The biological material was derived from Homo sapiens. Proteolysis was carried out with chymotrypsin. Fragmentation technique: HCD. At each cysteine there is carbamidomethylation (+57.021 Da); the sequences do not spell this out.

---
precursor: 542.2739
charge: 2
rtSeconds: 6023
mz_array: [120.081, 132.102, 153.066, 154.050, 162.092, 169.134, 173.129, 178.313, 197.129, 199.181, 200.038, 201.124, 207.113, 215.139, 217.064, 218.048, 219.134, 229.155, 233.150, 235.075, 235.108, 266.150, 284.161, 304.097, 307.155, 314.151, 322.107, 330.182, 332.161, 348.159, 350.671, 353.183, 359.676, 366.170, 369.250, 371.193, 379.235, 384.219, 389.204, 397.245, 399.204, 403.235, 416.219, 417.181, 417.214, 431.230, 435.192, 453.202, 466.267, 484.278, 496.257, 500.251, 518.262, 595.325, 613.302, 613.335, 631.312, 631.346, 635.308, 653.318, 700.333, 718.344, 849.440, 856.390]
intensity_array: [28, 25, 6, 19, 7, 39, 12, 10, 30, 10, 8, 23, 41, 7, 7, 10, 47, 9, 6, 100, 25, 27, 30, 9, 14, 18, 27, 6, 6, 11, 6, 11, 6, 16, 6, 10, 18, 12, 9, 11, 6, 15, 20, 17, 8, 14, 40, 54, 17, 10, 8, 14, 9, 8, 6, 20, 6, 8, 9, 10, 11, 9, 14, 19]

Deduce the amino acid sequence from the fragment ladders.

Since the precursor at m/z 542.2739 has charge 2+, its neutral mass is 1082.533 Da.

From the C-terminus, the y series, with water plus one proton (19.018) as its origin:
y1 132.102: +113.084 = L/I
y2 219.134: +87.032 = S
y3 366.170: +147.036 = M(+15.99)
y4 453.202: +87.032 = S
y6 653.318: +200.116 = a gap that could be L/I + S, or T + V
y8 849.440: +196.122 = a gap that could be P + V
From: last y ion; to: whole peptide (MH+); difference: 234.10 = a gap that could be A + Y, or F + S, or H + P

b ions in order from the N-terminus, measured from a proton (1.007):
b2 235.108: +234.101 = a gap that could be A + Y, or F + S, or H + P
b3 332.161: +97.053 = P
b4 431.230: +99.069 = V
b5 518.262: +87.032 = S
b6 631.346: +113.084 = L/I

Combined: <234.101>PVSLSM(ox)SL. These steps give only the mass of each gap. I and L are not distinguished.

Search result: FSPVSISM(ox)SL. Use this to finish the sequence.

- FS: calculated 234.100, observed 234.101
Total: 1082.532 Da calculated, 1082.533 Da from the precursor.

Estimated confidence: 99%
What each peak is: int(SM(ox)) 235.08; y4 453.20; y2 219.13; a2 207.11; y4-H2O 435.19; int(PV-CO) 169.13; int(PV) 197.13; int(SPV) 284.16; imm. F 120.08; int(SPV-H2O) 266.15; int(SM(ox)S) 322.11; y1 132.10; b2 235.11; y2-H2O 201.12; b6-H2O 613.34; b3-H2O 314.15; y3 366.17; a4 403.24; b5-H2O 500.25; b4 431.23; y8 849.44; y3-H2O 348.16; int(PVSI) 397.25; int(SPVS) 371.19; int(PVSIS) 484.28; y6 653.32; y6-H2O 635.31; y4-CH4SO 389.20; int(SM(ox)S-H2O) 304.10; b5 518.26; b6 631.35; int(SM(ox)-H2O) 217.06; int(PVSISM(ox)) 631.31; b3 332.16